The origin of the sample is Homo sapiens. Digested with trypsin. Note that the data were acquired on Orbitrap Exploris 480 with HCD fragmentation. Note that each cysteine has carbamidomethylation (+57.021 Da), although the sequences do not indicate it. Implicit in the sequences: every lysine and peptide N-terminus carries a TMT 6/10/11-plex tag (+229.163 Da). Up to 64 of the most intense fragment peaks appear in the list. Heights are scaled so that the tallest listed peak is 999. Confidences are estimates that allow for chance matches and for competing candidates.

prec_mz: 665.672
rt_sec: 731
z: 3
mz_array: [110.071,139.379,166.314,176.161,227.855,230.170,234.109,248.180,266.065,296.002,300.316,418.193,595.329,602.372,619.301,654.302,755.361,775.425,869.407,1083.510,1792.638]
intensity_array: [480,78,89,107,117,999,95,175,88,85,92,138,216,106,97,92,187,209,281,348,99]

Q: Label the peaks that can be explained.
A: {"110.071": "H immonium", "230.170": "intact tag", "234.109": "y2", "418.193": "y4", "595.329": "b3", "755.361": "b4", "869.407": "b5", "1083.510": "b7"}

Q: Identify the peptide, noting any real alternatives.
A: {"TYTCNVDHKPSNT": "99%"}

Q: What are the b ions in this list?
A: b3, b4, b5 and b7.

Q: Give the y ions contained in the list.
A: y2 and y4.

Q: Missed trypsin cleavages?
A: There are none.